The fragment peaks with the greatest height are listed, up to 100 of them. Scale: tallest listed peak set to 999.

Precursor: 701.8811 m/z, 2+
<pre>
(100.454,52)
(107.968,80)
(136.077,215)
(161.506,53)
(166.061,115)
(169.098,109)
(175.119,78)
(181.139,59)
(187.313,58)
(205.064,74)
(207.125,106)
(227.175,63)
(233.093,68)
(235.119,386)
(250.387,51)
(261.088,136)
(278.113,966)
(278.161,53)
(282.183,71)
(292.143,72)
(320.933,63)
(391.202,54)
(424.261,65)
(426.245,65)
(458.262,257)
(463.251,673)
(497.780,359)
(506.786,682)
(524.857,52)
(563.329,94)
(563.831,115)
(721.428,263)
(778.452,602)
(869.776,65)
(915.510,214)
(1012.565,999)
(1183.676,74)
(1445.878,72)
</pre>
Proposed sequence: YNIPHGPVVGSTR(+6.02)
Chance of being right: 99%
Modified residues: a heavy SILAC label on R13
Chemical formula: C56[13C]6H97N19O18
Precursor mass error: +1.2 ppm
Matched intensity: 75%
Cleavages seen: 8 of 12
Protein: Emerin (EMD, P50402)
Residues: 19-31
Protein's organism: Homo sapiens
Interpreted peaks:
immonium Y 136.077
y(1) 181.139
int PH-CO 207.125
int PH 235.119
b(2)-NH3 261.088
b(2) 278.113
y(2) 282.183
int PHG 292.143
b(3) 391.202
y(4) 426.245
y(9)(2+) 458.262
y(10)-H2O(2+) 497.780
y(10)(2+) 506.786
y(11)(2+) 563.329
y(11)(2+) isotope 563.831
y(7) 721.428
y(8) 778.452
y(9) 915.510
y(10) 1012.565

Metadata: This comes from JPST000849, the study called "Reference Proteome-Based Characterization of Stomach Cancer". The sample is from Homo sapiens. Quantitative proteomic characterization of stomach (gastric) cancer cell lines using a SILAC-labelled reference proteome as an internal standard. Several gastric cancer cell lines (SNU-1, SNU-5, SNU-16, MKN-45, MKN-74) were analysed with replicates and peptide fractionation. Recorded for this sample: strain: SNU-1; material: cells; health: stomach cancer; fraction: fraction 7. Enzyme used for proteolysis: trypsin. Fragmentation was carried out by HCD, with Q Exactive as the instrument.